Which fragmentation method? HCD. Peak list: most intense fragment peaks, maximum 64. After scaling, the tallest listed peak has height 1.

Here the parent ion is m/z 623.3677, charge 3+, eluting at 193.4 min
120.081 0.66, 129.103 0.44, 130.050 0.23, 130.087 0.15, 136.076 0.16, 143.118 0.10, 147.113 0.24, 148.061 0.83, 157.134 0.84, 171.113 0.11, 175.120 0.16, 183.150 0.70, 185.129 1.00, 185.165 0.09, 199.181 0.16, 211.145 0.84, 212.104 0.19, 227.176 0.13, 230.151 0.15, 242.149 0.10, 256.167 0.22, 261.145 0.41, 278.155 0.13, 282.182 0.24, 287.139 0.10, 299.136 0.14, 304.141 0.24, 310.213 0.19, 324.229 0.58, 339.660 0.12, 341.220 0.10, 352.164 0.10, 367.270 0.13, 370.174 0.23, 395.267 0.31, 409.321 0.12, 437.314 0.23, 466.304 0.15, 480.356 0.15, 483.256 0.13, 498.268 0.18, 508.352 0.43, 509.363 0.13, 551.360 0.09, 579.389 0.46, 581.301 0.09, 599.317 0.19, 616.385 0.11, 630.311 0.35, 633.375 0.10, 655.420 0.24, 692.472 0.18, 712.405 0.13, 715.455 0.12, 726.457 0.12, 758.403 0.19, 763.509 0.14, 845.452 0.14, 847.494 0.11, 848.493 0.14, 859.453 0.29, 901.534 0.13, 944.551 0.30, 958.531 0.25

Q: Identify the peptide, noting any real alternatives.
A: ALAPLLLAFVTKPNSALE (confidence 99%)

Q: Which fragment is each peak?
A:
| m/z | ion |
|---|---|
| 120.081 | imm(F) |
| 130.050 | y1-H2O |
| 148.061 | y1 |
| 157.134 | a2 |
| 185.129 | b2 |
| 256.167 | b3 |
| 261.145 | y2 |
| 282.182 | internal LAP |
| 299.136 | internal PNS |
| 324.229 | internal PLL |
| 370.174 | internal PNSA |
| 395.267 | internal LAPL |
| 437.314 | internal PLLL |
| 466.304 | b5 |
| 483.256 | internal PNSAL |
| 508.352 | internal PLLLA |
| 579.389 | b6 |
| 630.311 | y6 |
| 655.420 | internal PLLLAF |
| 692.472 | b7 |
| 758.403 | y7 |
| 763.509 | b8 |
| 859.453 | y8 |
| 958.531 | y9 |